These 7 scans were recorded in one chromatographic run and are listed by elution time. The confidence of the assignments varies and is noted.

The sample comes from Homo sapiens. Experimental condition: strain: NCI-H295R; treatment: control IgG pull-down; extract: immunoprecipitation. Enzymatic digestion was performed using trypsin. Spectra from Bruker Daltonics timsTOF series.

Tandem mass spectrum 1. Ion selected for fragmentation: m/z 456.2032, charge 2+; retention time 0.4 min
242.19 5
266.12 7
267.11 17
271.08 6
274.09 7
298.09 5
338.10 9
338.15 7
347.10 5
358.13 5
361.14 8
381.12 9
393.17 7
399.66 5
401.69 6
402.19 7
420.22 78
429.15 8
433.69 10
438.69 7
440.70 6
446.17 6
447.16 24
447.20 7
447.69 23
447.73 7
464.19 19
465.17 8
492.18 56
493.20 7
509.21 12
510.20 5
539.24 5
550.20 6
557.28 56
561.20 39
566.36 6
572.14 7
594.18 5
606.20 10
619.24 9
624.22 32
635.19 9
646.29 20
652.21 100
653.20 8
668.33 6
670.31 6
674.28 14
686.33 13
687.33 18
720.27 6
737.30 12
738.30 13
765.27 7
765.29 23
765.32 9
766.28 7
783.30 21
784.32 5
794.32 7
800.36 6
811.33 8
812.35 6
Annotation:
- 242.19: y2-H2O
- 267.11: internal EH
- 338.10: b3-NH3
- 420.22: y3
- 447.20: prec-H2O^2
- 447.69: prec-NH3^2
- 464.19: a4
- 492.18: b4
- 557.28: y4
- 624.22: a5
- 635.19: b5-NH3
- 652.21: b5
- 686.33: y5
- 737.30: a6
- 765.29: b6
- 800.36: y6
Best candidate: (pyro)-QNEHC(cam)LK [very high]
Explained intensity: 52%

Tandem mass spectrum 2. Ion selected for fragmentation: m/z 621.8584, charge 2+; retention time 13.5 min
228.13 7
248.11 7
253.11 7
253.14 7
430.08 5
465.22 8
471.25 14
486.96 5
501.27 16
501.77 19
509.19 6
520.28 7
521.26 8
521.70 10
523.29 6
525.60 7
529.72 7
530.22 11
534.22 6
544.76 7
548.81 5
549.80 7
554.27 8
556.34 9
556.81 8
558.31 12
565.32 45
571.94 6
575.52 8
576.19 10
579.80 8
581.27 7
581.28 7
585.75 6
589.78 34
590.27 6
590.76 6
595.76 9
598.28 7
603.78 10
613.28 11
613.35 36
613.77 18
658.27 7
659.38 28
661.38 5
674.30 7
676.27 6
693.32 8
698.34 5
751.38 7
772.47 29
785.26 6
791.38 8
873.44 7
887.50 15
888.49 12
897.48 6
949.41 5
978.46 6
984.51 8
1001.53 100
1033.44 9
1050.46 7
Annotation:
- 471.25: b4
- 501.27: y8^2
- 501.77: y8^2 13C
- 548.81: b9^2
- 556.81: y9-NH3^2
- 565.32: y9^2
- 613.35: prec-NH3^2
- 659.38: y5
- 772.47: y6
- 887.50: y7
- 984.51: y8-NH3
- 1001.53: y8
Best candidate: LKNDLNELRK [very high]
Explained intensity: 43%

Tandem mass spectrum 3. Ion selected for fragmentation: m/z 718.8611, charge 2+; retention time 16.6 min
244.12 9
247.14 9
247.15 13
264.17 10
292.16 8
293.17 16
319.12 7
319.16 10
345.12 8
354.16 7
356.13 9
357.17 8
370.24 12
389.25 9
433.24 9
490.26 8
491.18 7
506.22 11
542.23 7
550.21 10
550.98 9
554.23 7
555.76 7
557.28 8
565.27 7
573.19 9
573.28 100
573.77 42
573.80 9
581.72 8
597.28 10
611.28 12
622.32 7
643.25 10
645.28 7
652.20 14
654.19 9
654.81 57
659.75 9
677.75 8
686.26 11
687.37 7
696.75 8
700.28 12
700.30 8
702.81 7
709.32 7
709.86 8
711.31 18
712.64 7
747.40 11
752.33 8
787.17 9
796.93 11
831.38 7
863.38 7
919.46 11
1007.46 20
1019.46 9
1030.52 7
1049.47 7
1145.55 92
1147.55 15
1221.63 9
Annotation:
- 264.17: a2
- 292.16: b2
- 557.28: b5-H2O
- 573.28: y10^2
- 654.81: y11^2
- 709.86: prec-H2O^2
- 863.38: b8
- 919.46: y8
- 1049.47: b9
- 1145.55: y10
Best candidate: KYPEGNSSWQIK [high]
Explained intensity: 36%

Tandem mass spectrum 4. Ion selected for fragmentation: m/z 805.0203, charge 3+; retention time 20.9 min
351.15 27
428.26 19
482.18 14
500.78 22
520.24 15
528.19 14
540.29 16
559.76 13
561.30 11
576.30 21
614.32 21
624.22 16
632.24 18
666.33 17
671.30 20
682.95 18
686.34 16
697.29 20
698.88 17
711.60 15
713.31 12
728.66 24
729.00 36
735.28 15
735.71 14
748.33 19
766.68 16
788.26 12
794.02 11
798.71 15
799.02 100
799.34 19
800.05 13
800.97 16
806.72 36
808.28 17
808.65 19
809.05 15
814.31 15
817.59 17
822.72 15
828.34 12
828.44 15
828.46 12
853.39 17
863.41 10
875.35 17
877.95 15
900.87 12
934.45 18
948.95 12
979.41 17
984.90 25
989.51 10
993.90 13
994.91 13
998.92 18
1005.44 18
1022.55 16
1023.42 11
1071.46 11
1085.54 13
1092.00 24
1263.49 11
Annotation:
- 428.26: y4
- 528.19: b4
- 576.30: y10^2
- 614.32: y6
- 788.26: b6-H2O
- 799.02: prec-H2O^3
- 799.34: prec-NH3^3
- 828.46: y8
- 853.39: y16-NH3^2
- 934.45: y17-H2O^2
- 984.90: b17-NH3^2
- 1092.00: y19^2
Best candidate: ETHC(cam)YDPGSNTWHTLADGPVR [high]
Explained intensity: 26%

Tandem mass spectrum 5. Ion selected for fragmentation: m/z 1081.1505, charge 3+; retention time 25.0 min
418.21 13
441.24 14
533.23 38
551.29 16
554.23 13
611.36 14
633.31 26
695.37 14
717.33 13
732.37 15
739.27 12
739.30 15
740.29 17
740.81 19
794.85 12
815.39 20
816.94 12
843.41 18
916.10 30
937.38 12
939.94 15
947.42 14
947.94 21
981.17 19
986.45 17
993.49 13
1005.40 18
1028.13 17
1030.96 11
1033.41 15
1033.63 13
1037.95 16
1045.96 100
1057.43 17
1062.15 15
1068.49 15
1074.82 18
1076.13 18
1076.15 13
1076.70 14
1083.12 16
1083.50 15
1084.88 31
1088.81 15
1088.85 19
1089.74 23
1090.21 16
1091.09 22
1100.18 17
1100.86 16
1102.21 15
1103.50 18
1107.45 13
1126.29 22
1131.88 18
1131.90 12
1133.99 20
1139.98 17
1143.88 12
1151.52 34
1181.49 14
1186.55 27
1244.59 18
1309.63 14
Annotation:
- 418.21: y4
- 533.23: y5
- 554.23: y10^2
- 739.30: b6
- 740.81: y13^2
- 1045.96: y19^2
- 1151.52: b10
Best candidate: YALDEM(ox)PTTLPQGTINMNQC(cam)TDVVDGEGR [low]

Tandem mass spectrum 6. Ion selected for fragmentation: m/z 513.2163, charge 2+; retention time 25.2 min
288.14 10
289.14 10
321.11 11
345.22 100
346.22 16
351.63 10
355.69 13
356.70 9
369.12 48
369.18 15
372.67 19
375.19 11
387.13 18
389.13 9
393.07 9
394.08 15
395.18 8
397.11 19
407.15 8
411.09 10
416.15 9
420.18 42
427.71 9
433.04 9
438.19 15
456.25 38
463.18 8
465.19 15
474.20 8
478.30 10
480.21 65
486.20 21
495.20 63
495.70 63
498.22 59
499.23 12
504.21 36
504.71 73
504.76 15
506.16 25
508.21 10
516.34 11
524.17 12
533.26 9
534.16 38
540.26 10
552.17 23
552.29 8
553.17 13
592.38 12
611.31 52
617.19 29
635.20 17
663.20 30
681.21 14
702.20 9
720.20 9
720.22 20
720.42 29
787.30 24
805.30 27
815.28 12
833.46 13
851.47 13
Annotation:
- 345.22: y3
- 456.25: y4-H2O
- 504.21: prec-H2O^2
- 504.71: prec-NH3^2
- 534.16: b4-H2O
- 552.17: b4
- 663.20: b5-H2O
- 681.21: b5
- 720.22: b6-H2O
Best candidate: EFDC(cam)EGLR [low]

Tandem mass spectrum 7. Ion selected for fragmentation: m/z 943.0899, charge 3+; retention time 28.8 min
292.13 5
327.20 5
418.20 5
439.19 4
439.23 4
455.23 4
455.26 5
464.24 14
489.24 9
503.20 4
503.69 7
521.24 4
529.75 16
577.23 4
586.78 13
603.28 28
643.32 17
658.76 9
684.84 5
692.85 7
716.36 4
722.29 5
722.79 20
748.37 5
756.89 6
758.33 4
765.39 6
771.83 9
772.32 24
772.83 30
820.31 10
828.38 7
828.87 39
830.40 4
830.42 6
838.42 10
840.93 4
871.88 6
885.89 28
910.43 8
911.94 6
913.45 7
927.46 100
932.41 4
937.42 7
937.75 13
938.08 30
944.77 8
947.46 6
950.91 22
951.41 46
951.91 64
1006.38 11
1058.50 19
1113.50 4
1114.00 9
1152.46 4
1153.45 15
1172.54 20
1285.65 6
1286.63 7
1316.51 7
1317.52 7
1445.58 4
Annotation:
- 586.78: y12^2
- 643.32: y13^2
- 748.37: y15-NH3^2
- 756.89: y15^2
- 830.40: y8
- 913.45: y9-H2O
- 937.42: prec-NH3^3
- 1172.54: y12
- 1285.65: y13
Best candidate: LEC(cam)SGTVSAYC(cam)SLNLPGSTDPPTSASR [low]; alternatively HNTAGPEC(cam)DRC(cam)KPFHYDRPWQR [very low]
More than one sequence is compatible with the scan.